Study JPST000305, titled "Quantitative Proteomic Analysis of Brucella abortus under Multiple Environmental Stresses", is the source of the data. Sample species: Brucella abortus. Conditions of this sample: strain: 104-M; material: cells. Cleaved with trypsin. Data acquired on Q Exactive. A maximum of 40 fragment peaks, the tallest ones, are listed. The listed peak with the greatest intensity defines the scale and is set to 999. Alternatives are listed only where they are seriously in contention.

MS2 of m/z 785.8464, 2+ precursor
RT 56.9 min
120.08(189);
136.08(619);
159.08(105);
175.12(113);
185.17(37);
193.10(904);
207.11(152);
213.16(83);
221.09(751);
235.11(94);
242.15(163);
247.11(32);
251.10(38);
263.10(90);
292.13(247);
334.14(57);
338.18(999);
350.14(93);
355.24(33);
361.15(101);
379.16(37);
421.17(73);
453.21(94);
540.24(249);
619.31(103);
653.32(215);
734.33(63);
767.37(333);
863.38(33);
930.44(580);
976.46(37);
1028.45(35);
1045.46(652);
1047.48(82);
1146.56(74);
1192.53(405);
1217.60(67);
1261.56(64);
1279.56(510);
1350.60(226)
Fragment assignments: 175.12 [y1]; 338.18 [y2]; 453.21 [y3]; 540.24 [y4]; 653.32 [y5]; 767.37 [y6]; 930.44 [y7]; 1045.46 [y8]; 1192.53 [y9]; 1279.56 [y10]; 1350.60 [y11]; 221.09 [b2]; 292.13 [b3]; 379.16 [b4]; 1028.45 [y8-17]; 1261.56 [y10-18]; 361.15 [b4-18]; 193.10 [a2]; 159.08 [int(AS)]; 207.11 [int(YA-28)]; 235.11 [int(YA)]; 263.10 [int(FD)]; 350.14 [int(SFD)]; 421.17 [int(ASFD)]; 120.08 [Imm-F]; 136.08 [Imm-Y]
Sequences that fit:
- GYASFDYNLSDYR: 99%
Mods: none | Calculated monoisotopic mass: 1569.6736 Da | Precursor mass error: +3.0 ppm | Bonds covered: 11 of 12 | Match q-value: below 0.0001 | Source protein: Elongation factor 4 (lepA, Q576S5) | Residues: 469-481 | Precursor neutral mass: 1569.678 Da